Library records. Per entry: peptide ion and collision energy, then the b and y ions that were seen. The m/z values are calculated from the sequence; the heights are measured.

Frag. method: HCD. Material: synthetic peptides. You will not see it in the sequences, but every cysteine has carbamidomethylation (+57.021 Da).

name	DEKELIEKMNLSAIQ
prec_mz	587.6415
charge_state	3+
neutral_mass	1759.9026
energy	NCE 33
147.076 [100] <y1>; 245.077 [15] <b2>; 260.160 [12] <y2>; 373.172 [7] <b3>; 502.214 [16] <b4>; 615.298 [31] <b5>;
615.805 [13] <b10++>; 672.347 [6] <b11++>; 715.863 [10] <b12++>; 728.383 [32] <b6>; 751.382 [23] <b13++>; 807.924 [4] <b14++>;
857.425 [13] <b7>

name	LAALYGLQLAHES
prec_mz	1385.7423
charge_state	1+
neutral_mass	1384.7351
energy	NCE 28
256.166 [11] <b3>; 369.250 [9] <b4>; 372.151 [39] <y3>; 443.188 [23] <y4>; 532.313 [12] <b5>; 556.273 [31] <y5>;
589.334 [28] <b6>; 684.331 [31] <y6>; 702.419 [25] <b7>; 797.415 [13] <y7>; 830.477 [61] <b8>; 854.437 [43] <y8>;
943.561 [53] <b9>; 1014.598 [42] <b10>; 1017.500 [27] <y9>; 1130.584 [12] <y10>; 1151.657 [76] <b11>; 1201.621 [18] <y11>;
1272.658 [5] <y12>; 1280.700 [100] <b12>

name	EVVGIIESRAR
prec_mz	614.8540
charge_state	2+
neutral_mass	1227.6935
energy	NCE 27
175.119 [61] <y1>; 229.118 [74] <b2>; 385.208 [29] <b4>; 451.264 [29] <y8++>; 489.289 [54] <y4>; 498.292 [48] <b5>;
500.799 [83] <y9++>; 550.333 [100] <y10++>; 731.416 [67] <y6>; 901.521 [84] <y8>; 983.552 [40] <b9>; 1000.590 [38] <y9>;
1054.589 [27] <b10>

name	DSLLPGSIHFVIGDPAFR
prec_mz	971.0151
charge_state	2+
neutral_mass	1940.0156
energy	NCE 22
175.119 [1] <y1>; 316.150 [21] <b3>; 429.234 [13] <b4>; 490.277 [52] <y4>; 526.287 [1] <b5>; 579.806 [1] <y10++>;
605.304 [1] <y5>; 662.326 [9] <y6>; 670.341 [2] <b7>; 756.902 [100] <y14++>; 775.410 [6] <y7>; 783.425 [3] <b8>;
813.444 [13] <y15++>; 869.986 [4] <y16++>; 874.478 [4] <y8>; 913.502 [18] <y17++>; 920.484 [5] <b9>; 1021.547 [6] <y9>;
1067.552 [5] <b10>; 1158.605 [13] <y10>; 1166.620 [6] <b11>; 1271.690 [4] <y11>; 1279.704 [7] <b12>; 1336.726 [1] <b13>;
1358.722 [2] <y12>; 1415.743 [3] <y13>; 1451.753 [39] <b14>; 1512.796 [41] <y14>; 1766.911 [1] <b17>

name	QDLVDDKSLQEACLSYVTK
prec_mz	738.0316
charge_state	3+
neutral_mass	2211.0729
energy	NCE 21
147.113 [41] <y1>; 244.093 [17] <b2>; 248.160 [27] <y2>; 435.723 [35] <y7++>; 456.245 [25] <b4>; 471.242 [27] <y8++>;
510.292 [29] <y4>; 571.788 [53] <b10++>; 597.324 [75] <y5>; 599.792 [29] <y10++>; 636.309 [63] <b11++>; 671.828 [66] <b12++>;
751.843 [13] <b13++>; 808.385 [14] <b14++>; 821.411 [37] <y14++>; 870.439 [100] <y7>; 878.925 [84] <y15++>; 941.476 [56] <y8>;
985.001 [21] <y17++>; 1014.510 [36] <b9>; 1070.519 [47] <y9>; 1198.577 [15] <y10>

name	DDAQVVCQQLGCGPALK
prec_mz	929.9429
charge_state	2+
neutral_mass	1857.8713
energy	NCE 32
147.113 [10] <y1>; 231.061 [41] <b2>; 260.197 [13] <y2>; 302.098 [57] <b3>; 331.234 [3] <y3>; 428.287 [26] <y4>;
430.157 [88] <b4>; 485.308 [47] <y5>; 529.225 [69] <b5>; 616.300 [3] <y11++>; 628.294 [17] <b6>; 645.339 [26] <y6>;
702.360 [91] <y7>; 788.324 [3] <b7>; 815.444 [44] <y8>; 916.383 [3] <b8>; 943.503 [24] <y9>; 1044.442 [3] <b9>;
1071.562 [21] <y10>; 1157.526 [3] <b10>; 1214.547 [12] <b11>; 1231.592 [100] <y11>; 1330.661 [89] <y12>; 1429.729 [29] <y13>;
1557.788 [1] <y14>

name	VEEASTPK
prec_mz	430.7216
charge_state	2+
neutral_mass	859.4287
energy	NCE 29
147.113 [13] <y1>; 229.118 [37] <b2>; 244.166 [46] <y2>; 345.213 [6] <y3>; 432.245 [10] <y4>; 503.282 [23] <y5>;
632.325 [100] <y6>; 761.368 [62] <y7>

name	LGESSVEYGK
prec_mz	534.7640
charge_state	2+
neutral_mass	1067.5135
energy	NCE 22
147.113 [53] <y1>; 171.113 [74] <b2>; 204.134 [28] <y2>; 300.155 [40] <b3>; 367.198 [17] <y3>; 387.187 [20] <b4>;
449.711 [26] <y8++>; 474.219 [18] <b5>; 478.222 [15] <y9++>; 496.240 [38] <y4>; 595.309 [63] <y5>; 682.341 [38] <y6>;
702.330 [26] <b7>; 769.373 [92] <y7>; 898.415 [44] <y8>; 955.437 [100] <y9>

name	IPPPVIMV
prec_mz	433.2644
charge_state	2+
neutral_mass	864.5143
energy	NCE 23
118.086 [39] <y1>; 211.144 [8] <b2>; 249.127 [40] <y2>; 504.318 [33] <b5>; 617.402 [100] <b6>; 655.385 [6] <y6>;
748.443 [41] <b7>

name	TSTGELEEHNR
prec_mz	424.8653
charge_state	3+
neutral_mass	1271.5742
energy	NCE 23
175.119 [1] <y1>; 189.087 [21] <b2>; 213.614 [1] <y3++>; 278.135 [3] <y4++>; 289.162 [3] <y2>; 342.657 [1] <y5++>;
399.199 [6] <y6++>; 426.221 [4] <y3>; 463.720 [5] <y7++>; 492.231 [36] <y8++>; 542.755 [100] <y9++>; 555.263 [5] <y4>;
586.271 [31] <y10++>; 684.306 [5] <y5>; 797.390 [3] <y6>; 926.433 [1] <y7>; 983.454 [1] <y8>